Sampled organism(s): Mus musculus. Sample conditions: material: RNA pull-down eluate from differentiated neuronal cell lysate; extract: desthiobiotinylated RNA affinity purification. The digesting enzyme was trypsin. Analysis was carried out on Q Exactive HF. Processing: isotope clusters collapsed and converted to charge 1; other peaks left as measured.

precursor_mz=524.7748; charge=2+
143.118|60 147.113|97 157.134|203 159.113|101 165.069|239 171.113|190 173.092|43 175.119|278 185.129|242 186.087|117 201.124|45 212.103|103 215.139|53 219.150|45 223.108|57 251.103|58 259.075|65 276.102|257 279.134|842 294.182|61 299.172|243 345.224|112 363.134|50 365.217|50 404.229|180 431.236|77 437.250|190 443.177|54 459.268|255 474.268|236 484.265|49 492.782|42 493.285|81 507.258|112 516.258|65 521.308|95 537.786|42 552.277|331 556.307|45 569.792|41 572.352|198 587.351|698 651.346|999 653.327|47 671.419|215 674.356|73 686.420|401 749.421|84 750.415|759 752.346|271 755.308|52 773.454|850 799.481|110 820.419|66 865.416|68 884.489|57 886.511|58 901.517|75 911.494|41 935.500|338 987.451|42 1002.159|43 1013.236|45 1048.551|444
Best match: M(+15.99)QSVIELGR (0.99)
Modified residues: oxidation on M1
Elemental formula: C43H77N13O15S
Theoretical neutral mass: 1047.5383 Da
Precursor mass error: -3.1 ppm
Matched intensity: 32%
Species: Mus musculus
Order not shown by the fragments: L7-G8
Explained peaks:
175.12	y1
345.22	y3
474.27	y4
587.35	y5
294.18	y5 2+
686.42	y6
773.45	y7
901.52	y8
276.10	b2
363.13	b3
884.49	y8-NH3
212.10	b2-CH4SO
259.08	b2-NH3
492.78	precursor-CH4SO 2+
1048.55	precursor